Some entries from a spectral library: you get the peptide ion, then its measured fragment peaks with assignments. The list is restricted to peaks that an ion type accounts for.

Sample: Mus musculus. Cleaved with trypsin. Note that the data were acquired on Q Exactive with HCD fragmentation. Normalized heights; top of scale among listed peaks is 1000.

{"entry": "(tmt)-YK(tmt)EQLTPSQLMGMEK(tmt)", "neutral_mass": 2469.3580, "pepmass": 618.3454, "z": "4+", "MZ": [101.071,102.055,104.053,136.075,157.097,161.074,167.081,185.092,189.069,199.107,230.170,244.157,295.139,313.150,376.275,393.232,440.269,487.307,504.299,505.318,560.841,602.359,611.364,636.357,693.378,694.394,703.408,758.431,767.435,823.977,824.417,937.501,1007.590,1120.675,1203.718,1221.721], "ab": [235,44,418,39,46,103,57,76,89,31,612,28,120,163,639,31,110,80,354,537,481,244,1000,157,728,269,221,194,391,75,202,35,51,61,28,113], "annotation": ["imm(Q)","imm(E)","imm(M)","imm(Y)","int. PS-CO","int. MG-CO","int. PS-H2O","int. PS","int. MG","int. TP","intact tag","y2-H2O++","int. PSQ-H2O","int. PSQ","y1+","b1+","b3++","y2-H2O+","b4++","y2+","b5++","b6-H2O++","b6++","y3+","y4+","b8-H2O++","b8++","b9-H2O++","b9++","b10++","y5+","y6+","b4+","b5+","b6-H2O+","b6+"]}
Conf.: 99%